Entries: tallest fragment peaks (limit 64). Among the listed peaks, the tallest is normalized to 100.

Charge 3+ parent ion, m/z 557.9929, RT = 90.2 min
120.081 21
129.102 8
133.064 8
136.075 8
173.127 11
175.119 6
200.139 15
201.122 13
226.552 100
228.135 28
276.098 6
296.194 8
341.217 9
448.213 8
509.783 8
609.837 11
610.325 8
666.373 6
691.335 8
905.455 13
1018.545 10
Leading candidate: INILSILTIKDGESR
Assignment confidence: tentative
Not ruled out: INILSILTLKDGESR (speculative)
Leucine and isoleucine cannot be told apart here.
Observed mass: 1670.957 Da
Assignments (best match): b2 at 228.135, a2 at 200.139, y8 at 905.455, y11++ at 609.837, y9 at 1018.545, b3 at 341.217, y4 at 448.213, y9++ at 509.783, y6 at 691.335, y12++ at 666.373, y1 at 175.119

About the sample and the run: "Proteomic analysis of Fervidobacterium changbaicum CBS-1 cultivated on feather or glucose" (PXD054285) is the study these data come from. Sample from Fervidobacterium changbaicum. Bead-beating protein extraction, short SDS-PAGE migration, single band excision, cysteine alkylation, trypsin digestion; Exploris 480 data-dependent acquisition, label-free spectral counting. Experimental condition: strain: CBS-1; genome: CP026721. For digestion, trypsin was used. Instrument for these spectra: Orbitrap Exploris 480.